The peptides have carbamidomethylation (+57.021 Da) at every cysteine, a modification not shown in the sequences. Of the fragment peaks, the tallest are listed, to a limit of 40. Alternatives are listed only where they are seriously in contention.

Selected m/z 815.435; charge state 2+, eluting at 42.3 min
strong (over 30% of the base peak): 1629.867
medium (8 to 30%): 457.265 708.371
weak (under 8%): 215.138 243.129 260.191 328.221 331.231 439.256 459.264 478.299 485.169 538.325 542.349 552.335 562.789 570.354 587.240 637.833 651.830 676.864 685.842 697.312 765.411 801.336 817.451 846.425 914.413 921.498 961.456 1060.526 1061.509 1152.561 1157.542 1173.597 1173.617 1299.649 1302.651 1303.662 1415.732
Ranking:
#1 TILELVDHCAFALK	confident
Mods: only the fixed ones | Backbone bonds with an ion: 10 of 13 | Residues the ladder does not order: T1-I2, C9-A10, L13-K14
Marked peaks: b2 (215.138), b3 (328.221), y3 (331.231), b4-H2O (439.256), b4 (457.265), y4 (478.299), b5-H2O (552.335), b5 (570.354), y11^2 (651.830), b12^2 (685.842), y12^2 (708.371), y7 (846.425), b8 (921.498), y8 (961.456), y9 (1060.526), b10 (1152.561), y10 (1173.617), b11 (1299.649), y11 (1302.651), y12 (1415.732), prec (1629.867)

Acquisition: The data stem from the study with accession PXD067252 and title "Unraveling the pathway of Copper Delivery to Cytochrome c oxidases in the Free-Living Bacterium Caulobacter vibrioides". Taxon: Caulobacter vibrioides NA1000. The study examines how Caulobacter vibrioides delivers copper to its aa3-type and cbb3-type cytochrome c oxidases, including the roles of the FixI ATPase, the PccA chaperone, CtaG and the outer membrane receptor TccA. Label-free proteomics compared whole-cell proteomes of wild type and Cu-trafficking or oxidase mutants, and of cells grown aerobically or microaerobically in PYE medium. The sample: strain: NA1000; material: whole cells. The proteins had been digested by trypsin. The measurements were made on timsTOF Pro.